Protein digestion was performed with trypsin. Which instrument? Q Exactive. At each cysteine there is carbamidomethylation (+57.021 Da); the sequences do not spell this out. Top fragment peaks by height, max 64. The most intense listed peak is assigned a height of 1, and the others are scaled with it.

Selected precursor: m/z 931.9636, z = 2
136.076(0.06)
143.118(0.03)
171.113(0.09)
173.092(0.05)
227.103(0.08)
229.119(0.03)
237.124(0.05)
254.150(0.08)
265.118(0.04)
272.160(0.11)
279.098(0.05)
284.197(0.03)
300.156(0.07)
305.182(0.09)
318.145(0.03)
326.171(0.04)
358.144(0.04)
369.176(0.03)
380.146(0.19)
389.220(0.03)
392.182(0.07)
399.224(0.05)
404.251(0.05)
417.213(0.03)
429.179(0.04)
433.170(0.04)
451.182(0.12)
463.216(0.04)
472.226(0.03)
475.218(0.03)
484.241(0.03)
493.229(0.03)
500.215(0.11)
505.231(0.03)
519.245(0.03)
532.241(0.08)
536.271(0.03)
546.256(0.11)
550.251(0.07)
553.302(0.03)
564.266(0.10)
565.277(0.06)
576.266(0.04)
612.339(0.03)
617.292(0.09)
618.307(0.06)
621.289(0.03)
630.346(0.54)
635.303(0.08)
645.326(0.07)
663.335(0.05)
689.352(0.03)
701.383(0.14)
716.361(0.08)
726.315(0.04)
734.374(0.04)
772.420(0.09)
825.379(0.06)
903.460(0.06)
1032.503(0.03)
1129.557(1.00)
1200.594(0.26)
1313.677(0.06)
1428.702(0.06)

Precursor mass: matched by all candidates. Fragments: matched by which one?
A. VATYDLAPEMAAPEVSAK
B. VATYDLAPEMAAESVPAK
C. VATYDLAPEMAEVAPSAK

Candidate A.

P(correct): 0.99
Peak identities: [(136.076, "imm. Y"), (143.118, "a2"), (171.113, "b2"), (173.092, "int AT"), (227.103, "int PE"), (229.119, "int DL"), (237.124, "int TY-CO"), (254.150, "b3-H2O"), (265.118, "int TY"), (272.160, "b3"), (279.098, "int YD"), (300.156, "int DLA"), (305.182, "y3"), (326.171, "int PEV"), (358.144, "int PEM"), (369.176, "int AAPE"), (380.146, "int TYD"), (392.182, "int YDL"), (404.251, "y4"), (417.213, "b4-H2O"), (429.179, "int APEM"), (451.182, "int ATYD"), (463.216, "int YDLA"), (484.241, "int PEVSA"), (493.229, "int TYDL"), (500.215, "int PEMAA"), (532.241, "b5-H2O"), (550.251, "b5"), (565.277, "y11 2+"), (612.339, "y6-H2O"), (630.346, "y6"), (645.326, "b6-H2O"), (663.335, "b6"), (701.383, "y7"), (716.361, "b7-H2O"), (734.374, "b7"), (772.420, "y8"), (903.460, "y9"), (1032.503, "y10"), (1129.557, "y11"), (1200.594, "y12"), (1313.677, "y13"), (1428.702, "y14")]